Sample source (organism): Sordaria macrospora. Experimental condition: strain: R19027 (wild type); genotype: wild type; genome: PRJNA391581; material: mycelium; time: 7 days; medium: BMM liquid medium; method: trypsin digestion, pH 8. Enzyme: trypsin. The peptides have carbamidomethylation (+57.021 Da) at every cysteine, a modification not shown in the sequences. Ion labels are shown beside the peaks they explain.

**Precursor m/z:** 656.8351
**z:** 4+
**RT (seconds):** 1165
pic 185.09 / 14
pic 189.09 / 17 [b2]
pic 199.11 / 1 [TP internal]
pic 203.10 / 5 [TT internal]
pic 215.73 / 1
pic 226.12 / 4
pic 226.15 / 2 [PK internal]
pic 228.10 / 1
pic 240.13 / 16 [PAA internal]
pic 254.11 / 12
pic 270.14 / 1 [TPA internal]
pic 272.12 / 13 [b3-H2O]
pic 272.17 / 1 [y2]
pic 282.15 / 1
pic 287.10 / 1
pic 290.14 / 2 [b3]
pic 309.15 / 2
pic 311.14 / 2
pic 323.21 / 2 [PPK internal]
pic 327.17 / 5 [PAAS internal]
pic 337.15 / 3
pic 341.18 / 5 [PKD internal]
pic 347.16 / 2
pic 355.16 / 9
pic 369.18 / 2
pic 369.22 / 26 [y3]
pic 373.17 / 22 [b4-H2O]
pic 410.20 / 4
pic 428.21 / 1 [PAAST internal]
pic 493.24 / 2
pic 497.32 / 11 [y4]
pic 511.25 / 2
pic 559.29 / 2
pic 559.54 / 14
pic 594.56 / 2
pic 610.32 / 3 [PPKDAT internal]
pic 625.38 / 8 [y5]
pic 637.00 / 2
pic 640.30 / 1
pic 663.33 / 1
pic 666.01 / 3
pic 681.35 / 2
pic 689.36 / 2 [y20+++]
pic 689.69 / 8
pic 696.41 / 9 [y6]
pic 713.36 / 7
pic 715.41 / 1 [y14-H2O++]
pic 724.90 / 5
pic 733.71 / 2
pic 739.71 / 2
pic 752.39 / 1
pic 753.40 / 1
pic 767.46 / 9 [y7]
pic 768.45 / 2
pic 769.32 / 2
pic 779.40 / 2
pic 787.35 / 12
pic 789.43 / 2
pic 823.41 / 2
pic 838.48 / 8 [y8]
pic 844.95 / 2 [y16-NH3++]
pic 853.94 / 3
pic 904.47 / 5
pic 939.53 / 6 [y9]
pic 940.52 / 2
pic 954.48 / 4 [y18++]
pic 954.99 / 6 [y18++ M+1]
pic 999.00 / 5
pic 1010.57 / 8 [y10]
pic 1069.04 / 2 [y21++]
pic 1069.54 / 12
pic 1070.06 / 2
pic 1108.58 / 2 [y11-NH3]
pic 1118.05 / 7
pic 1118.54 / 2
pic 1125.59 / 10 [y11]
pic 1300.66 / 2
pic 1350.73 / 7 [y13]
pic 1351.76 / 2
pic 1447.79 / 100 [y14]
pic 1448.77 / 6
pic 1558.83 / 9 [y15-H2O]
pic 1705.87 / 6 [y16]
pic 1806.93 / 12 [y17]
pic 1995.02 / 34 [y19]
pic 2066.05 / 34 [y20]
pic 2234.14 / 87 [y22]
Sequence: TSTTPAASTTEEPPKDATAAAQKPPR (confidence 99%)
Modifications: none
Molecular formula: C110H182N32O42
Explained intensity: 73%
Cleavages seen: 21 of 25
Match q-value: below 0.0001
Protein match: SRP9 domain-containing protein (SMACR_02160, A0A8S8ZYP5)
Precursor neutral mass: 2623.311 Da
Residues the ladder does not order: T1-S2, P14-K15, P25-R26